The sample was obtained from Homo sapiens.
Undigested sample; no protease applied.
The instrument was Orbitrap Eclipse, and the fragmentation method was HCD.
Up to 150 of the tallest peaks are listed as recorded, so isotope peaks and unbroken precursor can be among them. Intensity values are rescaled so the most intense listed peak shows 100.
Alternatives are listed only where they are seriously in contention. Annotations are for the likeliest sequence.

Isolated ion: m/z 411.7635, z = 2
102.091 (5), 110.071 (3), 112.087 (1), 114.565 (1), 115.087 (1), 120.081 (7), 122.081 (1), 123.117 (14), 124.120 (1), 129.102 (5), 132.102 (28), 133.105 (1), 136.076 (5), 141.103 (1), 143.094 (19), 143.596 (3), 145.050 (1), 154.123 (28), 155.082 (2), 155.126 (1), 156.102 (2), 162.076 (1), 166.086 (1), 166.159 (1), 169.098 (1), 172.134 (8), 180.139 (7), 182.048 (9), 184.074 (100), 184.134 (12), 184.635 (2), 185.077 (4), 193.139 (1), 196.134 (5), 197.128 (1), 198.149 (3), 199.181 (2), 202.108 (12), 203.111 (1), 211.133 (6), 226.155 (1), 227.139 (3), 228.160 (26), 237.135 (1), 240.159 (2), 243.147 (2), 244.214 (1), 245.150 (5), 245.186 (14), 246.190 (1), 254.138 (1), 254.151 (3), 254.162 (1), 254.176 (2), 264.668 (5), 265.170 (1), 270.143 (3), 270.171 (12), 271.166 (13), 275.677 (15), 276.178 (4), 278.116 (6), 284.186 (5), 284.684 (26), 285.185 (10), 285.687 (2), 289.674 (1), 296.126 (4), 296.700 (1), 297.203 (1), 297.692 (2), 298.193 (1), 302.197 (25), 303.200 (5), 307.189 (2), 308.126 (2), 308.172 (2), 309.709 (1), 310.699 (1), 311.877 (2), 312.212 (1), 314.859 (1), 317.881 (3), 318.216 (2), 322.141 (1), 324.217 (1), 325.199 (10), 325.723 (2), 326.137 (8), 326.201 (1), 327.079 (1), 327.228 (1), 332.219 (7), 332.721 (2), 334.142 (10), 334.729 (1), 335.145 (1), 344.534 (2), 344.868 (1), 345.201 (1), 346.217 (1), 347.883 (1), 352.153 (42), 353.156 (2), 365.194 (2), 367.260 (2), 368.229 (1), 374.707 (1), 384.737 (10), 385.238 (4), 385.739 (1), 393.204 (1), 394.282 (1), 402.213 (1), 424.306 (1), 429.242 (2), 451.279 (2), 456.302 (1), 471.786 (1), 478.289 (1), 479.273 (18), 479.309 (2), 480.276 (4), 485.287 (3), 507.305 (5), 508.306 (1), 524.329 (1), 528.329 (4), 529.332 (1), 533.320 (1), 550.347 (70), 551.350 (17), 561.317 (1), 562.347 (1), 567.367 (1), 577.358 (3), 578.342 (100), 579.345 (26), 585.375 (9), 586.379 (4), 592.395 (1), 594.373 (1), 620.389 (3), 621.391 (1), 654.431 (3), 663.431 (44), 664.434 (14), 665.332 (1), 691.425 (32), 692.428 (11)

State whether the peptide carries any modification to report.
The answer is no.

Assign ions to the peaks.
y1	132.102
y2	245.186
y6	654.431
b2	169.098
b3	325.199
b5	479.273
b6	578.342
b6 2+	289.674
b7	691.425
b7 2+	346.217
b3-H2O	307.189
b3-NH3	308.172
b6-NH3	561.317
a2	141.103
a3	297.203
a5	451.279
a6	550.347
a7	663.431
PGV internal	254.151
PRPGV internal	507.305
PRPGVL internal	620.389
immonium R-NH3	112.087
y1 isotope	133.105
y2 isotope	246.190
b3 isotope	326.201
b5 isotope	480.276
PRPGV internal isotope	508.306
a6 isotope	551.350
b6 isotope	579.345
PRPGVL internal isotope	621.391
a7 isotope	664.434
b7 isotope	692.428

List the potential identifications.
APRPGVLL 95%